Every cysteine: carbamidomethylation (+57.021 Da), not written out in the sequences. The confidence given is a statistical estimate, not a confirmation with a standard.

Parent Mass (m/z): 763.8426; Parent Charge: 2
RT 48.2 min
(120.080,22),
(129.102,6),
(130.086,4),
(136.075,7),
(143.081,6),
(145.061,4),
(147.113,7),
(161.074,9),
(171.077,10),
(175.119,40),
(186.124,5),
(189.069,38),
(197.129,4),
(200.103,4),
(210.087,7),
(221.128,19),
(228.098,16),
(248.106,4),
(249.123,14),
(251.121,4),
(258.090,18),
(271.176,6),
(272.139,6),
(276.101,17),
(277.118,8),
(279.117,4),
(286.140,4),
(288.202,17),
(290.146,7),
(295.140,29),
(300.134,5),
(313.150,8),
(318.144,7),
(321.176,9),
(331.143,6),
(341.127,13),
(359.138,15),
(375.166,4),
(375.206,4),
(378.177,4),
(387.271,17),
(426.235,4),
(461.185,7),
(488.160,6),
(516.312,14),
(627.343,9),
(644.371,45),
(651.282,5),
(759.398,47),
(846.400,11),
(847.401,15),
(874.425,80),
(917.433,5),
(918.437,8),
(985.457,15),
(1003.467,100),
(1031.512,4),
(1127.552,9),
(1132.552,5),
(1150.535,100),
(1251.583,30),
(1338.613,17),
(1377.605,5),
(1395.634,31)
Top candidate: MGSTFEDDQEVIR (confidence 99%)
PTMs: none; Error: -0.8 ppm; Matched intensity: 73%; Cleavages seen: 12 of 12; Organism: Homo sapiens; Precursor neutral mass: 1525.671 Da; Order not fixed by the main ion series: none
Fragment assignments:
175.119 y1+
288.202 y2+
387.271 y3+
516.312 y4+
644.371 y5+
759.398 y6+
874.425 y7+
1003.467 y8+
1150.535 y9+
1251.583 y10+
1338.613 y11+
1395.634 y12+
189.069 b2+
276.101 b3+
271.176 y2-NH3+
627.343 y5-NH3+
985.457 y8-H2O+
258.090 b3-H2O+
359.138 b4-H2O+
161.074 a2+
248.106 a3+
145.061 internal-GS
221.128 internal-TF-CO
249.123 internal-TF
277.118 internal-FE
488.160 internal-EDDQ
120.080 immonium F

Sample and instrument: The analysed material came from Homo sapiens. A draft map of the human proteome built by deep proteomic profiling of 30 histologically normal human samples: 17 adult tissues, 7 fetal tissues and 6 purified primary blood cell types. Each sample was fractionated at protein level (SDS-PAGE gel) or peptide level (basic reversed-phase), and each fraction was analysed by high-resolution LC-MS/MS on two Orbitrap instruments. Experimental condition: clinical group: histologically normal; time: adult; material: B cells; extract: basic reversed-phase peptide fractionation; method: basic reversed-phase fractionation, LTQ Orbitrap Elite; fraction: 17. The spectra were recorded with HCD fragmentation.